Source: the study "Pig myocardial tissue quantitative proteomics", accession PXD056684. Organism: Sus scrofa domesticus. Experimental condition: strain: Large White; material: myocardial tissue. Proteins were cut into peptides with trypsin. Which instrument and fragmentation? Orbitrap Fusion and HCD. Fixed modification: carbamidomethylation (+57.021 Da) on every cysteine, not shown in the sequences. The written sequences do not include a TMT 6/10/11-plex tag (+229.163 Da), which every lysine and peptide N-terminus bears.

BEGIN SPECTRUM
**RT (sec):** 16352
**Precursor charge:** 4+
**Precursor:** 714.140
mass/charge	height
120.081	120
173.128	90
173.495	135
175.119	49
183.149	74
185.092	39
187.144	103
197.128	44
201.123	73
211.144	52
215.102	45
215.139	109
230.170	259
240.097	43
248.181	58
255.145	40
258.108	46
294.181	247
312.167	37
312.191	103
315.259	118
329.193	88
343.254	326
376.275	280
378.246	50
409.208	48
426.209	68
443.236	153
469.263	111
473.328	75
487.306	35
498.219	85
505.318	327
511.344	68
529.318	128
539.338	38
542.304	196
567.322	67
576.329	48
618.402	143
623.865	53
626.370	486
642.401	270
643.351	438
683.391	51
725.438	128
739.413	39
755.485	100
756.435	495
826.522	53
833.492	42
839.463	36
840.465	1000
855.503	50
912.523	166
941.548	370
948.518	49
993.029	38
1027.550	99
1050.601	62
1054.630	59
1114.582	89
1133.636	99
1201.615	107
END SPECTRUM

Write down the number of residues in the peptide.
Its length is 26 residues.

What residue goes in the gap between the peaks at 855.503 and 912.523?
Gap: 57.020 | Match: glycine (G) | Residue mass: 57.021

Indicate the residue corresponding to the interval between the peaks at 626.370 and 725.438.
Gap of 99.068 observed, consistent with residue mass 99.068 for valine (V).

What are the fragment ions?
y1+ +R = 175.12 | y3+ +GP = 329.19 | y4+ +N = 443.24 | y5+ +V = 542.30 | y6+ +T = 643.35 | y7+ +L = 756.44 | y8+ +V = 855.50 | y9+ +G = 912.52 | y10+ +D = 1027.55 | y11+ +S = 1114.58 | y12+ +S = 1201.62 | b1+ +I = 343.25 | b3+ +PA = 511.34 | b4+ +D = 626.37 | b5+ +V = 725.44 | b6+ +D = 840.47 | b8+ +PL = 1050.60 | y2-NH3+ = 255.15 | y3-NH3+ = 312.17 | y4-NH3+ = 426.21 | y7-NH3+ = 739.41 | b9-H2O+ = 1133.64 | a1+ = 315.26 | SL-CO internal = 173.13 | PL-CO internal = 183.15 | LT-CO internal = 187.14 | LT-H2O internal = 197.13 | SL internal = 201.12 | PL internal = 211.14 | DV internal = 215.10 | LT internal = 215.14 | PLT-H2O internal = 294.18 | PLT internal = 312.19 | PADVD internal = 498.22 | cleaved tag = 230.17

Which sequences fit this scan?
IPADVDPLTITSSLSSDGVLTVNGPR (secure)